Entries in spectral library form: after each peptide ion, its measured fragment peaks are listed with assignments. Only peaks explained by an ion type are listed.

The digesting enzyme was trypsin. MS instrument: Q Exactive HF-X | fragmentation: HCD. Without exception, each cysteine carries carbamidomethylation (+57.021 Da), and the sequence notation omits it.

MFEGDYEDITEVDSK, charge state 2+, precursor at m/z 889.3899
```
102.057:3 Imm-E
104.055:13 Imm-M
120.083:15 Imm-F
129.104:12 y1-H2O
130.088:4 y1-NH3
136.077:9 Imm-Y
147.115:13 y1
234.149:17 y2
249.127:8 int. FE-CO
251.125:100 a2
277.122:12 int. FE
279.121:45 b2
284.092:3 int. EGD-H2O
302.102:5 int. EGD
334.144:6 int. FEG
349.176:22 y3
408.164:14 b3
448.245:16 y4
449.173:6 int. FEGD
577.293:11 y5
580.210:7 b5
678.341:28 y6
791.429:11 y7
906.457:22 y8
1017.479:3 y9-H2O
1035.500:20 y9
1198.564:18 y10
1313.583:7 y11
1370.615:28 y12
1481.652:5 y13-H2O
1499.664:20 y13
```
Conf.: 99%

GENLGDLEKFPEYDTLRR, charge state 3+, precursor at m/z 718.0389
```
120.083:8 Imm-F
136.077:3 Imm-Y
159.079:18 a2
175.122:16 y1
187.074:28 b2
200.143:16 int. NL-CO
228.138:8 int. NL
244.098:3 int. EN
273.124:4 a3
273.183:12 y4²⁺
283.108:3 b3-H2O
286.145:4 int. LGD
301.119:48 b3
386.210:13 a4
412.230:7 y6²⁺
414.203:6 b4
525.282:10 y8²⁺
545.358:6 y4
598.813:12 y9²⁺
617.999:15 y15³⁺
656.014:21 y16³⁺
662.863:16 y10²⁺
699.027:4 y17³⁺
712.364:16 precursor-NH3³⁺
727.382:18 y11²⁺
783.928:32 y12²⁺
823.446:4 y6
841.444:17 y13²⁺
860.949:5 y14-H2O²⁺
861.445:11 y14-NH3²⁺
869.953:100 y14²⁺
926.495:23 y15²⁺
975.003:6 y16-NH3²⁺
983.521:18 y16²⁺
1049.554:4 y8
```
Conf.: 99%

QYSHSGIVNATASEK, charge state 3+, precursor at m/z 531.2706
```
101.073:19 a1
102.057:33 Imm-E
110.073:52 Imm-H
129.104:88 y1-H2O
130.089:51 y1-NH3
136.078:68 Imm-Y
147.115:100 y1
321.642:20 b6-H2O²⁺
363.191:25 y3
378.184:11 b7-H2O²⁺
434.230:25 y4
525.595:9 precursor-NH3³⁺
535.281:31 y5
606.317:30 y6
643.253:29 b6-NH3
703.336:15 y7-NH3
720.363:66 y7
755.356:11 b7-H2O
756.344:45 b7-NH3
773.365:20 b7
819.436:16 y8
914.503:48 y9-H2O
915.494:13 y9-NH3
932.522:9 y9
```
Conf.: 99%

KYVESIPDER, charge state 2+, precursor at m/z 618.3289
```
101.109:9 a1
102.057:14 Imm-E
136.078:18 Imm-Y
175.122:24 y1
275.142:7 b2-NH3
292.170:15 b2
304.166:100 y2
373.230:7 b3-H2O
391.242:12 b3
516.248:29 y4
609.321:14 precursor-H2O²⁺
629.335:9 y5
716.367:29 y6
720.406:12 b6
845.413:43 y7
932.486:16 b8
944.481:65 y8
1107.547:44 y9
```
Conf.: 99%

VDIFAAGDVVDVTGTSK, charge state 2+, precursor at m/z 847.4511
```
120.083:20 Imm-F
191.120:8 int. FA-CO
201.126:5 int. VT
215.106:23 b2
219.116:21 int. FA
229.121:7 int. DI
233.168:14 int. IF-CO
234.148:7 y2
244.096:13 int. AGD
261.164:16 int. IF
290.154:9 int. FAA
300.196:7 a3
315.133:5 int. AAGD
328.191:57 b3
332.202:11 int. IFA
335.198:4 y3
376.191:20 int. DIF
392.220:19 y4
475.265:11 b4
493.269:38 y5
546.300:14 b5
592.339:21 y6
707.367:28 y7
789.386:6 b8
806.436:34 y8
888.454:4 b9
905.508:20 y9
1020.532:20 y10
1077.557:100 y11
1130.574:5 y12-H2O
1148.595:82 y12
1219.634:61 y13
1366.705:26 y14
```
Conf.: 99%